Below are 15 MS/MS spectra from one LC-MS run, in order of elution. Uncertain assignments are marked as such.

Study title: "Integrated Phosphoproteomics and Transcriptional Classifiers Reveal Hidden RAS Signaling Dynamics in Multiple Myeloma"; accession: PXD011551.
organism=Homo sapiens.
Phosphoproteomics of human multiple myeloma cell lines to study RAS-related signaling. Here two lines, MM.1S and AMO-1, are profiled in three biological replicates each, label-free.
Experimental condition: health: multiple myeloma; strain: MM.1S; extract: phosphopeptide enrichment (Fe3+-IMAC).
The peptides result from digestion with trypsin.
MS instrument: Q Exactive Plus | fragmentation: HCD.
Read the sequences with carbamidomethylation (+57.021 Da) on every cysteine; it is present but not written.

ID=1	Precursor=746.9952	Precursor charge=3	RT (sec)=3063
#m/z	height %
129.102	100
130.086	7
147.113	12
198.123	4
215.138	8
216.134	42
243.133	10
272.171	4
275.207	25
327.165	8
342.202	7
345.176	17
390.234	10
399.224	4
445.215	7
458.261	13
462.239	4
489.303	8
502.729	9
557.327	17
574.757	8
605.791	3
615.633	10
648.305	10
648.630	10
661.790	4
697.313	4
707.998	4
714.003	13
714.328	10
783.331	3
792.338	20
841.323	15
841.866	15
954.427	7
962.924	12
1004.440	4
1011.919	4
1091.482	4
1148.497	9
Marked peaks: {"y1-H2O": 129.102, "y1-NH3": 130.086, "y1": 147.113, "b2-H2O": 198.123, "int. EL-CO": 215.138, "b2": 216.134, "int. EL": 243.133, "y2": 275.207, "b3-H2O": 327.165, "int. ELV": 342.202, "b3": 345.176, "y3": 390.234, "y8-H3PO4++": 445.215, "b4": 458.261, "y4": 489.303, "y9-H3PO4++": 502.729, "b5": 557.327, "y11-H3PO4++": 574.757, "y13-H3PO4++": 661.790, "precursor-H3PO4+++": 714.003, "y16-H3PO4++": 792.338, "y16++": 841.323, "y17-H3PO4++": 841.866, "y19++": 1011.919, "y10-H3PO4": 1091.482, "y11-H3PO4": 1148.497}
First choice: SKELVSSSSSGSDS[Phospho]DSEVDKK at M+1 (70%); or SKELVSSSSSGSDSDS[Phospho]EVDKK at M+1 (25%)
These differ only in where the modification sits.
From protein: Activated RNA polymerase II transcriptional coactivator p15 (SUB1, P53999)
Precursor neutral mass: 2237.964 Da (M+1 peak)

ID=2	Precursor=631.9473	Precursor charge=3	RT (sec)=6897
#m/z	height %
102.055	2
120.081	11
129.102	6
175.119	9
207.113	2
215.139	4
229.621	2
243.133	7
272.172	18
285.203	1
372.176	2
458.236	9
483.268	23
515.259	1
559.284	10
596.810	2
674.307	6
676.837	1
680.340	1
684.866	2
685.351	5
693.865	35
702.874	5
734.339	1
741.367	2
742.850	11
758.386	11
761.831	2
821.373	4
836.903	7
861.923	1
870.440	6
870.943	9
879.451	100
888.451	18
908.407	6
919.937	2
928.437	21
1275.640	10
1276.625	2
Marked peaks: {"Imm-E": 102.055, "Imm-F": 120.081, "y1": 175.119, "y4++": 229.621, "b2": 285.203, "y4": 458.236, "b4-H3PO4": 483.268, "y5": 559.284, "y6": 674.307, "y7": 821.373, "y8": 908.407}
First choice: RKS[Phospho]EQEFSFDTPADR at M+1 (75%); or RKSEQEFS[Phospho]FDTPADR at M+1 (15%)
These differ only in where the modification sits.
From protein: Protein SCAF11 (SCAF11, Q99590)
Precursor neutral mass: 1892.820 Da (M+1 peak)

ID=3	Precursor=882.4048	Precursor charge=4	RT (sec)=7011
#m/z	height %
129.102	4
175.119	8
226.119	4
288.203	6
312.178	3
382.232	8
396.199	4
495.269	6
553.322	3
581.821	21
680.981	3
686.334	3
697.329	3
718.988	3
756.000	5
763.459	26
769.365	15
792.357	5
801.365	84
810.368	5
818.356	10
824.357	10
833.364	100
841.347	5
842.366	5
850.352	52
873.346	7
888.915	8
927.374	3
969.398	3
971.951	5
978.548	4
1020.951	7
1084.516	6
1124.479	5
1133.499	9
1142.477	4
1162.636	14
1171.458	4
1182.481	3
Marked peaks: {"y1": 175.119, "y2": 312.178, "y6++": 382.232, "y4": 553.322, "y10++": 581.821, "y6": 763.459, "y13-NH3++": 769.365, "b14-NH3++": 810.368, "b16-H3PO4++": 888.915, "b8": 927.374, "y8": 978.548, "b18-H3PO4++": 1020.951, "b20-H3PO4++": 1133.499, "b10": 1142.477, "y10": 1162.636, "b20++": 1182.481}
First choice: KEESHSNDQSPQIRAS[Phospho]PS[Phospho]PQPSSQPLQIHR at M+1 (70%); or KEESHSNDQS[Phospho]PQIRASPS[Phospho]PQPSSQPLQIHR at M+1 (15%); or something else (15%)
These differ only in where the modification sits.
From protein: Echinoderm microtubule-associated protein-like 4 (EML4, Q9HC35)
Precursor neutral mass: 3525.590 Da (M+1 peak)

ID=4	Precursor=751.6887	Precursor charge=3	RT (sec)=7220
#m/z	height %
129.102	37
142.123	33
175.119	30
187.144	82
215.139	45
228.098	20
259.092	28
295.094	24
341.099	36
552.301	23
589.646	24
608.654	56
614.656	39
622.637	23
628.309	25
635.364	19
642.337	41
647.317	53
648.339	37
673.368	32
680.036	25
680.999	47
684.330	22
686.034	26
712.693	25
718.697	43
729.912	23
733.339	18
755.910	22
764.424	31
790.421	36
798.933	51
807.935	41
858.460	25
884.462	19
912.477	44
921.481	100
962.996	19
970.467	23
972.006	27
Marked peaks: {"y1": 175.119, "a2": 187.144, "b2": 215.139, "y10++": 552.301, "y12++": 673.368, "precursor-H3PO4+++": 718.697, "y13++": 729.912, "y14-H3PO4++": 764.424, "y15-H3PO4++": 807.935, "y16-H3PO4++": 858.460, "y18-H3PO4++": 970.467}
First choice: LTGS[Phospho]TSS[Phospho]LNKLSVQSSGNRR at M+1 (80%); or something else (20%)
Precursor neutral mass: 2252.044 Da (M+1 peak)

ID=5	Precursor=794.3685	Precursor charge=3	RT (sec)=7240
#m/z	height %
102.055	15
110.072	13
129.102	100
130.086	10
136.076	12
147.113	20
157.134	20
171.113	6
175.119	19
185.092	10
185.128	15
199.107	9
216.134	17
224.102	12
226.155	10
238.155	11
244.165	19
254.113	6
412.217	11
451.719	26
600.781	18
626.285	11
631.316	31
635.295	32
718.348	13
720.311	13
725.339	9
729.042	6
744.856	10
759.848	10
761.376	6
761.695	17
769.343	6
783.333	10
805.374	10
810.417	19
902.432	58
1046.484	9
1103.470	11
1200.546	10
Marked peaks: {"a2": 157.134, "int. AV": 171.113, "y1": 175.119, "int. SP": 185.092, "b2": 185.128, "int. PT": 199.107, "a3": 244.165, "b5-H2O": 412.217, "y9++": 451.719, "y13++": 600.781, "y6": 631.316, "y14-H3PO4++": 635.295, "y7": 718.348, "precursor-H3PO4+++": 761.376, "y16++": 783.333, "y8": 805.374, "y9": 902.432, "y11": 1046.484}
First choice: ALSSAVQASPTS[Phospho]PGGSPSSPSSGQR at M+1 (85%); or something else (15%)
From protein: Histone-lysine N-methyltransferase 2A (KMT2A, Q03164)
Precursor neutral mass: 2380.084 Da (M+1 peak)

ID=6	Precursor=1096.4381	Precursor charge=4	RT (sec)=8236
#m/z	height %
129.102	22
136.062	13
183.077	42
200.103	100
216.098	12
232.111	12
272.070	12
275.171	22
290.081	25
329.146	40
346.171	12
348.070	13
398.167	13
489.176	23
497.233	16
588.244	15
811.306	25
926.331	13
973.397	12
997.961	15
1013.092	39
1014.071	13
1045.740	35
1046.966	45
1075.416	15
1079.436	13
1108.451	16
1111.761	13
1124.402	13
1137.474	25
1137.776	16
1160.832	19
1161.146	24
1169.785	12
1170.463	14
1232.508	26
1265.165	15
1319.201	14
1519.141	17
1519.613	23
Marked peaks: {"y1-H2O": 129.102, "b2-NH3": 183.077, "b2": 200.103, "y3": 275.171, "b3": 329.146, "b4": 489.176, "b5": 588.244, "y7": 811.306, "y8": 926.331, "y19-H3PO4++": 1075.416, "y19++": 1124.402, "y27-H3PO4++": 1519.613}
First choice: AQECVSQASSPTPPHGYAHQ[Deamidated]PALMHS[Phospho]ESMEEDCSCEGAK at M+1 (20%); or AQECVSQASSPTPPHGYAHQPALMHSES[Phospho]MEEDCSCEGAK at M+2 (20%); or AQECVSQASSPTPPHGYAHQPALMHS[Phospho]ESMEEDCSCEGAK at M+2 (10%); or AQECVSQ[Deamidated]ASSPTPPHGYAHQPALMHS[Phospho]ESMEEDCSCEGAK at M+1 (5%); or something else (45%)
Precursor neutral mass: 4381.723 Da (M+1 peak)

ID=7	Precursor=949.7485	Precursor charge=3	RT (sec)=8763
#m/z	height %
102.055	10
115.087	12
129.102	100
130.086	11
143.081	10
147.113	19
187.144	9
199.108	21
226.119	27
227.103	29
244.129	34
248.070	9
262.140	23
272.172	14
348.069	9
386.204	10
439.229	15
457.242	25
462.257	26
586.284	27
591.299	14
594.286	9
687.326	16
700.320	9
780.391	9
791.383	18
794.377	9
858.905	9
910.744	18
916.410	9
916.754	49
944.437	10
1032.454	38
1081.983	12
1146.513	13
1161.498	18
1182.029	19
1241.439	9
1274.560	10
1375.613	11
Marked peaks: {"Imm-E": 102.055, "a2": 115.087, "y1-H2O": 129.102, "y1-NH3": 130.086, "b2": 143.081, "y1": 147.113, "y2-H2O": 244.129, "y2": 262.140, "b4": 386.204, "b5-H2O": 439.229, "b5": 457.242, "y4": 462.257, "b6": 586.284, "y5": 591.299, "b12++": 594.286, "b14++": 687.326, "b8": 700.320, "y7": 791.383, "b16++": 794.377, "b17++": 858.905, "precursor-H3PO4+++": 916.754, "b10": 944.437, "y10-H3PO4": 1032.454, "y21-H3PO4++": 1081.983, "y22-H3PO4++": 1146.513, "y11-H3PO4": 1161.498, "y23-H3PO4++": 1182.029, "y12-H3PO4": 1274.560, "y13-H3PO4": 1375.613}
First choice: AADKAEGGPFKDGETLEGS[Phospho]DAEESLDK at M+1 (99%)
From protein: Chromodomain-helicase-DNA-binding protein 7 (CHD7, Q9P2D1)
Precursor neutral mass: 2846.224 Da (M+1 peak)

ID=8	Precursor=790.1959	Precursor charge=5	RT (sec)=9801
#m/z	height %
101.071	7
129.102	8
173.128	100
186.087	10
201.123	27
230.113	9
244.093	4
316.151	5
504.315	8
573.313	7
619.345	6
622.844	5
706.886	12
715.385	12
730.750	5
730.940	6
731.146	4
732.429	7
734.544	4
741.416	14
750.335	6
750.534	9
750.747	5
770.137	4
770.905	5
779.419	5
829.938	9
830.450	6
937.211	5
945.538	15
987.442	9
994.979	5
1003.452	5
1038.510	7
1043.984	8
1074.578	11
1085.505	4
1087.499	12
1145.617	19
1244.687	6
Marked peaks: {"Imm-Q": 101.071, "y1-H2O": 129.102, "a2": 173.128, "int. QG": 186.087, "b2": 201.123, "int. TQ": 230.113, "int. DGA": 244.093, "b3": 316.151, "y5": 504.315, "y12++": 573.313, "y6": 619.345, "y13++": 622.844, "y15++": 715.385, "y7": 732.429, "y16-NH3++": 770.905, "y16++": 779.419, "y17++": 829.938, "y10": 945.538, "b20++": 1003.452, "b22-H3PO4++": 1038.510, "y11": 1074.578, "b22++": 1087.499, "y12": 1145.617, "y13": 1244.687}
First choice: SLDGAAAVDSADRS[Phospho]PRPTSAPAITQGQVAEGGVLDASAKK at M+2 (55%); or SLDGAAAVDS[Phospho]ADRSPRPTSAPAITQGQVAEGGVLDASAKK at M+2 (15%); or SLDGAAAVDSADRSPRPTS[Phospho]APAITQGQVAEGGVLDASAKK at M+2 (15%); or SLDGAAAVDSADRSPRPT[Phospho]SAPAITQGQVAEGGVLDASAKK at M+2 (5%)
These differ only in where the modification sits.
From protein: Protein 4.1 (EPB41, P11171)
Precursor neutral mass: 3945.943 Da (M+2 peak)

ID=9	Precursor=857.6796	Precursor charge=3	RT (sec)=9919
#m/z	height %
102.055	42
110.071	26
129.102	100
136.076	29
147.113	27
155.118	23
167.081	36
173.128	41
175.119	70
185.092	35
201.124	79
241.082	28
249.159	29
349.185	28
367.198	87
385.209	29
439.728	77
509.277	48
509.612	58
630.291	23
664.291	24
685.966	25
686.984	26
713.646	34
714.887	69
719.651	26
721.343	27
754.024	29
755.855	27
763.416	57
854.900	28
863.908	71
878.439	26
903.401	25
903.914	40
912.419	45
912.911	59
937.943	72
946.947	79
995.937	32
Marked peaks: {"Imm-E": 102.055, "Imm-H": 110.071, "a2": 173.128, "y1": 175.119, "b2": 201.124, "b4-H3PO4": 385.209, "y7++": 439.728, "y10++": 630.291, "y12-H3PO4++": 721.343, "y15-H3PO4++": 863.908, "y7": 878.439, "y17-H3PO4++": 995.937}
First choice: LSTT[Phospho]PS[Phospho]PTSS[Phospho]LHEDGVEDFRR (60%); or LST[Phospho]TPS[Phospho]PTSS[Phospho]LHEDGVEDFRR (15%); or LSTT[Phospho]PS[Phospho]PTS[Phospho]SLHEDGVEDFRR (5%); or something else (20%)
These differ only in where the modification sits.
Precursor neutral mass: 2570.017 Da

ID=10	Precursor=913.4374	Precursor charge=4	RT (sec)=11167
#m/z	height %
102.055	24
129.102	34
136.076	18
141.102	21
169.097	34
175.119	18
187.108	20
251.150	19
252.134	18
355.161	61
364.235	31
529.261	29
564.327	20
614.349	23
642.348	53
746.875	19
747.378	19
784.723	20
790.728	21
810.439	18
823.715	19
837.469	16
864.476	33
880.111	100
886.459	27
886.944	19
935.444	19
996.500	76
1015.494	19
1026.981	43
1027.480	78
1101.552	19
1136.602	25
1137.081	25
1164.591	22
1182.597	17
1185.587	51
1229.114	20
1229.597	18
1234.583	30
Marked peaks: {"Imm-E": 102.055, "y1": 175.119, "y4-NH3++": 252.134, "int. PAAD": 355.161, "b6": 529.261, "y9++": 564.327, "a7": 614.349, "b7": 642.348, "y12++": 746.875, "y12++ isotope": 747.378, "b9": 810.439, "y15-H3PO4++": 886.459, "y15++": 935.444, "b11": 996.500, "y17-H3PO4++": 1015.494, "y19-H3PO4++": 1101.552, "b13-H2O": 1164.591, "b13": 1182.597, "y21-H3PO4++": 1185.587, "y22-H3PO4++": 1229.114, "y21++": 1234.583}
First choice: LPSSSGLPAADVSPATAEEPLS[Phospho]PST[Phospho]PTRRPPFTR at M+1 (60%); or LPSSSGLPAADVSPATAEEPLS[Phospho]PS[Phospho]TPTRRPPFTR at M+1 (25%); or something else (15%)
These differ only in where the modification sits.
From protein: Zinc finger ZZ-type and EF-hand domain-containing protein 1 (ZZEF1, O43149)
Precursor neutral mass: 3649.720 Da (M+1 peak)

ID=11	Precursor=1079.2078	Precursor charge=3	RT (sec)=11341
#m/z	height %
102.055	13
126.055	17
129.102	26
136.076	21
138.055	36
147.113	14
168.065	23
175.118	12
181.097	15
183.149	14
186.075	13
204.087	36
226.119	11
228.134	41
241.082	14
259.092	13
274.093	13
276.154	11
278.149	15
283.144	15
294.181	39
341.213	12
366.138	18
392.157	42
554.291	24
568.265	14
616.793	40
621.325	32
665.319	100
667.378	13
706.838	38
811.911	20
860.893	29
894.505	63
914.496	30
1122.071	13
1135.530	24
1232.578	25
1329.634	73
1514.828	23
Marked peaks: {"Imm-E": 102.055, "y1-H2O": 129.102, "Imm-Y": 136.076, "y1": 147.113, "int. PQ": 226.119, "b2": 228.134, "y2": 276.154, "int. VPP": 294.181, "b3": 341.213, "int. PLT[Phospho]": 392.157, "int. PDKNV": 554.291, "y9++": 568.265, "y10++": 616.793, "int. PPPSIE": 621.325, "y11++": 665.319, "y12-H3PO4++": 706.838, "y14-H3PO4++": 811.911, "y14++": 860.893, "b8": 894.505, "y20-H3PO4++": 1122.071, "y9": 1135.530, "y10": 1232.578, "y11": 1329.634, "b14": 1514.828}
First choice: INLPDKNVPPPSIEPLT[Phospho]PPPQYDEVQEK at M+1 (90%)
From protein: Transmembrane protein 51 (TMEM51, Q9NW97)
Precursor neutral mass: 3234.602 Da (M+1 peak)

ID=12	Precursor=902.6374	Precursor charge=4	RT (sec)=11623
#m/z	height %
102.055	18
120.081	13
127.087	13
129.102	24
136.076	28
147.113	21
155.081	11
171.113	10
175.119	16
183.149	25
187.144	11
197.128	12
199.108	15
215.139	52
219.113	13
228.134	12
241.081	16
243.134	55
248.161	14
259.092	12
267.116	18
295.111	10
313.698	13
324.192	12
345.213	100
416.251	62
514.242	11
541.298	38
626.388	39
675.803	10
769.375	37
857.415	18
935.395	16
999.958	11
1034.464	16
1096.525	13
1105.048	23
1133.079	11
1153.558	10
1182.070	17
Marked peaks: {"Imm-E": 102.055, "y1-H2O": 129.102, "Imm-Y": 136.076, "y1": 147.113, "int. PT-CO": 171.113, "int. PT": 199.108, "int. LE-CO": 215.139, "int. VQ": 228.134, "int. EE-H2O": 241.081, "int. LE": 243.134, "y2": 248.161, "int. EE": 259.092, "a2": 267.116, "b2": 295.111, "y6++": 313.698, "y3": 345.213, "y4": 416.251, "y6": 626.388, "b9": 935.395, "b10": 1034.464, "y11-H3PO4": 1096.525}
First choice: YMAENPTAGVVQEEEEDNLEYDS[Phospho]DGNPIAPTK at M+2 (85%); or something else (15%)
From protein: ATP-dependent RNA helicase DDX42 (DDX42, Q86XP3)
Precursor neutral mass: 3606.520 Da (M+2 peak)

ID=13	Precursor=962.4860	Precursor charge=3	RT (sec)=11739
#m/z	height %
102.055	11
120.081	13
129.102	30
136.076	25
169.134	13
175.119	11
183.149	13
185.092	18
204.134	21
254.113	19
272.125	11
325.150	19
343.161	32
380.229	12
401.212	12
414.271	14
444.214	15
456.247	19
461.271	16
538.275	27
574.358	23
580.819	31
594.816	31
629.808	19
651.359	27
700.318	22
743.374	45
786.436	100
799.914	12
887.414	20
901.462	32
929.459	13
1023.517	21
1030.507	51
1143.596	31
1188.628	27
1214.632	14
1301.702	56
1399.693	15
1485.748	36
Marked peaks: {"Imm-E": 102.055, "b2++": 129.102, "Imm-Y": 136.076, "int. PS": 185.092, "y2": 204.134, "int. PSS-H2O": 254.113, "int. PSS": 272.125, "int. PSSA": 343.161, "int. PSSAI": 456.247, "y5": 461.271, "b10-H3PO4++": 538.275, "y6": 574.358, "b11-H3PO4++": 594.816, "b12-H3PO4++": 651.359, "y15++": 743.374, "y8": 786.436, "y16++": 799.914, "y9": 901.462, "y10": 1030.507, "y11": 1143.596, "b11-H3PO4": 1188.628, "y12": 1214.632, "b12-H3PO4": 1301.702, "b12": 1399.693, "y15": 1485.748}
First choice: KKYDLES[Phospho]ASAILPSSAIEDPDLGSLGK at M+1 (45%); or KKYDLESAS[Phospho]AILPSSAIEDPDLGSLGK at M+1 (40%)
These differ only in where the modification sits.
From protein: Rab11 family-interacting protein 5 (RAB11FIP5, Q9BXF6)
Precursor neutral mass: 2884.436 Da (M+1 peak)

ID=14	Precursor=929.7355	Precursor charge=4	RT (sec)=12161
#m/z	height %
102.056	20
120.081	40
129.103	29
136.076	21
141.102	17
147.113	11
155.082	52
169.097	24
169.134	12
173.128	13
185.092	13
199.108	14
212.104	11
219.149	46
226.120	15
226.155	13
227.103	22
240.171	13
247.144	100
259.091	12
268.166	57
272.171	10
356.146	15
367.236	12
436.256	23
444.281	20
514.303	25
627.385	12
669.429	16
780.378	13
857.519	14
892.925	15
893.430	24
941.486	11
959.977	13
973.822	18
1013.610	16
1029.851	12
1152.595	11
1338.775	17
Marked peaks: {"Imm-F": 120.081, "y1-H2O": 129.103, "int. PA-CO": 141.102, "y1": 147.113, "int. PG": 155.082, "int. PA": 169.097, "int. PS": 185.092, "int. TP": 199.108, "a2": 219.149, "int. PK": 226.155, "b2": 247.144, "int. IPG": 268.166, "int. PGLPA": 436.256, "y4": 444.281, "b5": 514.303, "b6": 627.385, "y6": 669.429, "y8": 857.519, "y27+++": 973.822, "y10": 1013.610, "y29+++": 1029.851, "y13": 1338.775}
First choice: VFIPGLPAPSLTMSNTMPRPST[Phospho]PLDGVSTPKPLSK at M+2 (25%); or VFIPGLPAPSLTMS[Phospho]NTMPRPSTPLDGVSTPKPLSK at M+2 (15%); or VFIPGLPAPS[Phospho]LTMSNTMPRPSTPLDGVSTPKPLSK at M+2 (15%); or VFIPGLPAPSLTMSNTMPRPS[Phospho]TPLDGVSTPKPLSK at M+2 (15%); or something else (30%)
These differ only in where the modification sits.
Precursor neutral mass: 3714.913 Da (M+2 peak)

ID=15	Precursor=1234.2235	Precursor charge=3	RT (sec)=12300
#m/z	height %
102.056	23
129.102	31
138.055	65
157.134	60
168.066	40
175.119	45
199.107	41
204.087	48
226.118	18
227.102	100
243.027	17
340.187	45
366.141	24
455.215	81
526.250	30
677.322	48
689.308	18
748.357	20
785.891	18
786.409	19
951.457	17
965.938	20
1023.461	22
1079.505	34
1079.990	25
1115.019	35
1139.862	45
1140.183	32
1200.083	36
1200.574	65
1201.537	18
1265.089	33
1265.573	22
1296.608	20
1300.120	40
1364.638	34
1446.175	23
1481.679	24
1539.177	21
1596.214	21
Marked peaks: {"Imm-E": 102.056, "a2": 157.134, "y1": 175.119, "int. IPE": 340.187, "int. PELD": 455.215, "int. PELDA": 526.250, "y14-H3PO4++": 785.891, "y19-H3PO4++": 1079.505, "y20-H3PO4++": 1115.019, "y22-H3PO4++": 1200.083, "y24-H3PO4++": 1300.120, "y25-H3PO4++": 1364.638, "y26-H3PO4++": 1446.175, "y27-H3PO4++": 1481.679, "y28-H3PO4++": 1539.177}
First choice: AIPELDAYEAEGLALDDEDVEELTAS[Phospho]QREAAER at M+2 (60%); or AIPELDAYEAEGLALDDEDVEELT[Phospho]ASQREAAER at M+2 (30%)
These differ only in where the modification sits.
From protein: DNA replication licensing factor MCM2 (MCM2, P49736)
Precursor neutral mass: 3699.649 Da (M+2 peak)